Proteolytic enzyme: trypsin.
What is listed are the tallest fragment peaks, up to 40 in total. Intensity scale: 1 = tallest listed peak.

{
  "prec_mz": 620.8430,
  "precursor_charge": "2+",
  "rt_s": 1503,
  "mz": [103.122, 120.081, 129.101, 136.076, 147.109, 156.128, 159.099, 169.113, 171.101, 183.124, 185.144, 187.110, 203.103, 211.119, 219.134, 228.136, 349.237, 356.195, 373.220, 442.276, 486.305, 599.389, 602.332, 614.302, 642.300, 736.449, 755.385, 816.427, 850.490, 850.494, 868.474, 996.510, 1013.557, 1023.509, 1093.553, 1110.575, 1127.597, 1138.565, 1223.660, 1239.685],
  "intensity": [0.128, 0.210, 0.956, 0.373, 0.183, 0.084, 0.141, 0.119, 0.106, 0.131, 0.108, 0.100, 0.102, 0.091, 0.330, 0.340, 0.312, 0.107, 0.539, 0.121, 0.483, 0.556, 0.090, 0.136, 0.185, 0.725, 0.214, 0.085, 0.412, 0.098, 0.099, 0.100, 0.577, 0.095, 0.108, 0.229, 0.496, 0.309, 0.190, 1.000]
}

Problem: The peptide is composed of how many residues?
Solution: 10 residues.

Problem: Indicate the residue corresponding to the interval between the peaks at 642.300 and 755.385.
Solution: The step is 113.085; leucine or isoleucine (L/I) has residue mass 113.084 and matches it.

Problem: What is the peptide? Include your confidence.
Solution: INYNHLLPTR
Conf.: 99%

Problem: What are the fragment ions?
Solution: 736.45 y6, 1013.56 y8, 599.39 y5, 373.22 y3, 1127.60 y9, 486.31 y4, 850.49 y7, 136.08 imm(Y), 228.14 b2, 1110.58 y9-NH3, 755.39 b6, 642.30 b5, 614.30 a5, 356.20 y3-NH3, 868.47 b7

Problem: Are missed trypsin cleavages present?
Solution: There are none.

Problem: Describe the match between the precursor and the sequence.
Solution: The calculated m/z is 620.8435, so the error is -0.8 ppm.

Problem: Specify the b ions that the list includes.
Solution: b2, b5, b6 and b7.